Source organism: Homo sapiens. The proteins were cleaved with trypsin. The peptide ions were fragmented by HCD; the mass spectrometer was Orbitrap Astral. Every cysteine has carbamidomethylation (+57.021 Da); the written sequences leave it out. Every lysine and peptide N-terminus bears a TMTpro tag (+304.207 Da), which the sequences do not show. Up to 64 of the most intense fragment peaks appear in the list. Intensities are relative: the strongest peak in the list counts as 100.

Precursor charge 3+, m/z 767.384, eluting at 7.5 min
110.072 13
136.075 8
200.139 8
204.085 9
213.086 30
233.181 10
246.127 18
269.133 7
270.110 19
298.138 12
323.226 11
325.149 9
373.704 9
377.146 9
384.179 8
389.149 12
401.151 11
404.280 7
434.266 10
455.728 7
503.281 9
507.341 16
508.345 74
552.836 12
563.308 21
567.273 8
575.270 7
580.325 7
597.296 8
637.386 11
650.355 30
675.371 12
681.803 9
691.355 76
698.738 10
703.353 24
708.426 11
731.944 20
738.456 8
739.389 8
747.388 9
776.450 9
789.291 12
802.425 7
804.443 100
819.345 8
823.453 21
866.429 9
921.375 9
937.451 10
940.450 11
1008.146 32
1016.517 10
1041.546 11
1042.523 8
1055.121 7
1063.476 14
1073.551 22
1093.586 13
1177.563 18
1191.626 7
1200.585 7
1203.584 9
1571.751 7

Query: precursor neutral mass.
M = (m/z − 1.00728) × 3 = 2299.130 Da.

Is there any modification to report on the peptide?
No modification to report.

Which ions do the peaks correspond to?
| m/z | ion |
|---|---|
| 804.443 | b4 |
| 691.355 | b3 |
| 508.345 | y2 |
| 1073.551 | b7 |
| 563.308 | b2 |
| 823.453 | y5 |
| 270.110 | internal PDG |
| 389.149 | internal CID |
| 637.386 | y3 |
| 708.426 | y4 |
| 401.151 | internal PDGM |
| 434.266 | b1 |
| 1016.517 | b6 |
| 776.450 | a4 |

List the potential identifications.
EEQIPDGMCIDAEGK, probability 99%

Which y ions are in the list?
y2, y3, y4 and y5.

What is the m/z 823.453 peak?
Identity of m/z 823.453: y5 - the last 5 residues (DAEGK), charge 1+.

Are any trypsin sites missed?
It has none.

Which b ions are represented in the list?
b1, b2, b3, b4, b6 and b7.